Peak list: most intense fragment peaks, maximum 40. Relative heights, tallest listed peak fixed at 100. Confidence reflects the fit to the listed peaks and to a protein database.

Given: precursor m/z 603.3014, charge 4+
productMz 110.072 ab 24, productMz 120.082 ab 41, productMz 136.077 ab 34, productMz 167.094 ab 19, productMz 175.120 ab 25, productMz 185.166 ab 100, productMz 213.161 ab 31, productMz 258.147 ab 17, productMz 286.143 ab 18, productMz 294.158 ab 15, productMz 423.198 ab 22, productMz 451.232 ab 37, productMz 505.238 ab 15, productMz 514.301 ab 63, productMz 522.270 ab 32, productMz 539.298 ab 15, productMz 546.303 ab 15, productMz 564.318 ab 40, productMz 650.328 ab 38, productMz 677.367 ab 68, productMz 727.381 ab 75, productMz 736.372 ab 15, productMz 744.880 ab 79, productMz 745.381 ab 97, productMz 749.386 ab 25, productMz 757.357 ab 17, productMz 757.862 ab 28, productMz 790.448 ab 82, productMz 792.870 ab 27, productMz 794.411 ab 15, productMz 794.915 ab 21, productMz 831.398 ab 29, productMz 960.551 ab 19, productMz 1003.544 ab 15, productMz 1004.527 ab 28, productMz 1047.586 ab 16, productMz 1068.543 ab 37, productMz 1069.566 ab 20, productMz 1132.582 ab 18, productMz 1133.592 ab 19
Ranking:
1) H(+57.02)VEVQVFGDHHGNAVYLFER, low, 50%
2) (+57.02)-HVEVQVFGDHHGNAVYLFER, very low, 20%
The peaks do not settle the modification site.
Neutral mass: 2409.176 Da
Annotation (first sequence):
| m/z | ion |
|---|---|
| 110.07 | immonium H |
| 120.08 | immonium F |
| 136.08 | immonium Y |
| 167.09 | a1 |
| 175.12 | y1 |
| 294.16 | b2 |
| 423.20 | b3 |
| 451.23 | y3 |
| 505.24 | b13 3+ |
| 522.27 | b4 |
| 546.30 | y4-H2O |
| 564.32 | y4 |
| 650.33 | b5 |
| 727.38 | y5 |
| 757.36 | b13 2+ |
| 757.86 | y13 2+ |
| 792.87 | b14 2+ |
| 831.40 | y14 2+ |
| 1068.54 | y9 |

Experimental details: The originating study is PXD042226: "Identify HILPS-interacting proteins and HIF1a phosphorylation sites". Organism: Homo sapiens. Experimental condition: material: RNA pull-down eluate; treatment: bait: biotinylated antisense HILPS RNA (control). The peptides come from proteins digested with trypsin. Mass spectrometer: Q Exactive. Fragmentation method: HCD.